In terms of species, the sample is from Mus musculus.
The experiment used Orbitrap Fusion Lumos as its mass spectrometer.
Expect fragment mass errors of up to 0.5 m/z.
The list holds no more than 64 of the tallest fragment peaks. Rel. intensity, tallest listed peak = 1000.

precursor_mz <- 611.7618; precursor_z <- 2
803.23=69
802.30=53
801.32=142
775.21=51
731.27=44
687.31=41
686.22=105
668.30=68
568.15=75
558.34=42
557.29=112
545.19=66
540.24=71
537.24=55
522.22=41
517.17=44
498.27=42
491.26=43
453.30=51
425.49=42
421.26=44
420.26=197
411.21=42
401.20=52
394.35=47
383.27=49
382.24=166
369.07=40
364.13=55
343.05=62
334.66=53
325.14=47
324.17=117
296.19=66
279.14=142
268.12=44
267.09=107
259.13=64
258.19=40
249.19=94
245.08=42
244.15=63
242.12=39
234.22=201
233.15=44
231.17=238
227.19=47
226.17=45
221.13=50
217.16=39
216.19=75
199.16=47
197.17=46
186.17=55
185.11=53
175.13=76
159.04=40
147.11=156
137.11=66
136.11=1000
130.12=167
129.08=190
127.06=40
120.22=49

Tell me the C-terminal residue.
K, lysine.

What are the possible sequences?
(-nh3)-QFYDEHWSK, probability 0.99

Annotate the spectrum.
- y1 +K, 147.11
- y2 +S, 234.22
- y3 +W, 420.26
- y4 +H, 557.29
- y4^2, 279.14
- y5 +E, 686.22
- y6 +D, 801.32
- b2 +(-nh3)-QF, 259.13
- b4 +YD, 537.24
- b6 +EH, 803.23
- y1-H2O, 129.08
- y2-H2O, 216.19
- y4-NH3, 540.24
- y5-H2O, 668.30
- b2-NH3, 242.12
- a2, 231.17
- imm F, 120.22
- imm Y, 136.11
- imm W, 159.04
- y3 M+1, 421.26
- y4 M+1, 558.34
- y5 M+1, 687.31
- y6 M+1, 802.30